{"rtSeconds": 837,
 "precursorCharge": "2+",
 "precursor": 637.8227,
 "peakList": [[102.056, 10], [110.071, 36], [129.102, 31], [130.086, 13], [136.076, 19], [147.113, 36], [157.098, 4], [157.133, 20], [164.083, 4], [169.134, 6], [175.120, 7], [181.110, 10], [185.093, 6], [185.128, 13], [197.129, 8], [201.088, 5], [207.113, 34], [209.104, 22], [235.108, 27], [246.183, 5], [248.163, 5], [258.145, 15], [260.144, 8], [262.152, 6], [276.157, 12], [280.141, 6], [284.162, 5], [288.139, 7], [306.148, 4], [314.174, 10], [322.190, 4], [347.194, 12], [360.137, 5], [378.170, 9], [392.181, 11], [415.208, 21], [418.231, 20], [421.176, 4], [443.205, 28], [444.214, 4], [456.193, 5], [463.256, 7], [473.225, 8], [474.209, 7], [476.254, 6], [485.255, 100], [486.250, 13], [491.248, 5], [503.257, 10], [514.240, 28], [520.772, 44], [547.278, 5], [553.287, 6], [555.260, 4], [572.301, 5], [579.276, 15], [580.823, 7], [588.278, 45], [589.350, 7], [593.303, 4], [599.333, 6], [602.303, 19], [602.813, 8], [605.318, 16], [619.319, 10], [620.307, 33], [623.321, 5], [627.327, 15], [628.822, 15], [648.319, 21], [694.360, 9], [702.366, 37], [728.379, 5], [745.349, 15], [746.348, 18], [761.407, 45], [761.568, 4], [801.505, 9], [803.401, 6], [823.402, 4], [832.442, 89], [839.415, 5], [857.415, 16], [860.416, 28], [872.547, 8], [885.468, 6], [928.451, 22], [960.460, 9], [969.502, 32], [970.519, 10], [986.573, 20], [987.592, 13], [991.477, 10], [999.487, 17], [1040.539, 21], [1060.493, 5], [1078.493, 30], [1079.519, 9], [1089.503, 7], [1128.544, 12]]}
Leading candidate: AYAHALTEAAEK (0.99)
Modifications: none; Molecular formula: C56H87N15O19; Theoretical neutral mass: 1273.6303 Da; Mass error: +0.5 ppm; Cleavages seen: 11 of 11; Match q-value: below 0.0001; Organism: Cellulophaga lytica; Observed mass: 1273.631 Da; Order taken from the database: none
Peak annotations: 485.255 (y9^2+) | 832.442 (y8) | 761.407 (y7) | 520.772 (y10^2+) | 110.071 (H immonium) | 147.113 (y1) | 207.113 (a2) | 969.502 (y9) | 129.102 (y1-H2O) | 514.240 (b5) | 443.205 (b4) | 235.108 (b2) | 209.104 (int AH) | 928.451 (b9) | 415.208 (a4) | 1040.539 (y10) | 648.319 (y6) | 157.133 (int AL-CO) | 418.231 (y4) | 136.076 (Y immonium) | 602.303 (y11^2+) | 999.487 (b10) | 857.415 (b8) | 258.145 (y2-H2O) | 627.327 (b6) | 628.822 (prec-H2O^2+) | 130.086 (y1-NH3) | 486.250 (a5) | 185.128 (int AL) | 347.194 (y3) | 276.157 (y2) | 1128.544 (b11) | 181.110 (int AH-CO) | 102.056 (E immonium) | 288.139 (b3-H2O) | 476.254 (y9-H2O^2+) | 599.333 (a6) | 280.141 (int AHA) | 839.415 (b8-H2O) | 547.278 (y5) | 491.248 (b10-H2O^2+) | 728.379 (b7) | 201.088 (int EA) | 306.148 (b3) | 593.303 (y11-H2O^2+) | 322.190 (int HAL)

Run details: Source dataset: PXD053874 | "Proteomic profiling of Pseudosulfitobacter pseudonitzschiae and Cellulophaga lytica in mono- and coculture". Species listed for the study: Cellulophaga lytica and Pseudosulfitobacter pseudonitzschiae. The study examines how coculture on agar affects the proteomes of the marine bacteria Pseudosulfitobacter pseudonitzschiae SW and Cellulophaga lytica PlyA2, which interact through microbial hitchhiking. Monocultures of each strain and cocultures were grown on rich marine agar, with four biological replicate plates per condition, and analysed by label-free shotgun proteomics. Recorded for this sample: material: cells from agar colonies; medium: RMAR agar (1.2% agar). Peptides were generated by digestion with trypsin. These are HCD spectra acquired on Orbitrap Exploris 480.